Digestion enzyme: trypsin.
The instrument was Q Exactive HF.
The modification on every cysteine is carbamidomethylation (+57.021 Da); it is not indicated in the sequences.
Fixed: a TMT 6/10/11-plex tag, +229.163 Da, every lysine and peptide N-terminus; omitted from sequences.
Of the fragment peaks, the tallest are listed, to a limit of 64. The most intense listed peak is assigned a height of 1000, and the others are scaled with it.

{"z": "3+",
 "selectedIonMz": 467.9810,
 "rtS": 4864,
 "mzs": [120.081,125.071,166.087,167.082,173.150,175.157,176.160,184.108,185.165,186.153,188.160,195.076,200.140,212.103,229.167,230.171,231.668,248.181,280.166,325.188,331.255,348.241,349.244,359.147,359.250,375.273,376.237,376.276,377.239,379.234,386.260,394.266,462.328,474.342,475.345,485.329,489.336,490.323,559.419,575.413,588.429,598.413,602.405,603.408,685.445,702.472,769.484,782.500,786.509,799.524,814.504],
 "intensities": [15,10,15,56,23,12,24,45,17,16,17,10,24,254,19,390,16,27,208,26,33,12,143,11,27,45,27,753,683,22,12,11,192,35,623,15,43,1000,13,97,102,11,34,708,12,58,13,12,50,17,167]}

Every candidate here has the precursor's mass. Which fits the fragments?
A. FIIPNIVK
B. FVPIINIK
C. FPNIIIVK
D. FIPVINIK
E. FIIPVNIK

The answer is A. b and y ions matched: 9 for A, 4 for B, 5 for C, 5 for D and 6 for E.

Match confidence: 99%
Fragment assignments: 120.08 [F immonium]; 184.11 [internal-PN-CO]; 212.10 [internal-PN]; 230.17 [tag ion]; 325.19 [internal-IPN]; 349.24 [a1]; 359.25 [y1-NH3]; 376.28 [y1]; 377.24 [b1]; 462.33 [a2]; 475.35 [y2]; 490.32 [b2]; 575.41 [a3]; 588.43 [y3]; 603.41 [b3]; 685.45 [y4-NH3]; 702.47 [y4]; 782.50 [y5-NH3]; 786.51 [a5]; 799.52 [y5]; 814.50 [b5]